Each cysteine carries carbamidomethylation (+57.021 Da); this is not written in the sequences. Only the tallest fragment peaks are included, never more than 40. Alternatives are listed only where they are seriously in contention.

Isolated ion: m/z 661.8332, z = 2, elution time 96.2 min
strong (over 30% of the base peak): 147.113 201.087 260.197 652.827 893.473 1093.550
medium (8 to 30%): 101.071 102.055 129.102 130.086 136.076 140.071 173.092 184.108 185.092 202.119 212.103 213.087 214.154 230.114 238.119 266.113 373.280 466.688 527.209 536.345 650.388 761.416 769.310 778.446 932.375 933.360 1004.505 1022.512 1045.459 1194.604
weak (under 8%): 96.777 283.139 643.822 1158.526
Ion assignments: 101.071 is a1+, 102.055 is Imm-E, 129.102 is y1-H2O+, 130.086 is y1-NH3+, 136.076 is Imm-Y, 147.113 is y1+, 173.092 is internal TA, 201.087 is internal AE, 202.119 is a2+, 212.103 is b2-H2O+, 213.087 is b2-NH3+, 230.114 is b2+, 260.197 is y2+, 283.139 is b3-H2O+, 373.280 is y3+, 527.209 is b5-H2O+, 536.345 is y4+, 650.388 is y5+, 652.827 is precursor-H2O++, 761.416 is y6-NH3+, 769.310 is b7-H2O+, 778.446 is y6+, 893.473 is y7+, 932.375 is b8-H2O+, 933.360 is b8-NH3+, 1004.505 is y8-H2O+, 1022.512 is y8+, 1045.459 is b9-H2O+, 1093.550 is y9+, 1194.604 is y10+
Best match: QTAEDQNYLIK
Match confidence: very high
Close rivals: nothing close
Mods: none
Monoisotopic mass: 1321.6514 Da
Error: +0.3 ppm
Intensity explained: 84%
Observed mass: 1321.652 Da
Stretches of unproven order: none

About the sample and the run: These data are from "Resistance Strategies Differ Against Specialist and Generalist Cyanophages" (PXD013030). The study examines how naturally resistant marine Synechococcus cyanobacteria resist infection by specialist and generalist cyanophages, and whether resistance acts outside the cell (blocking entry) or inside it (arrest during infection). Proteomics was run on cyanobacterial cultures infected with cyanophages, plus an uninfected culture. The sample: organism: Synechococcus; treatment: cyanophage infection. For digestion, trypsin was used. Note that the data were acquired on Q Exactive with HCD fragmentation.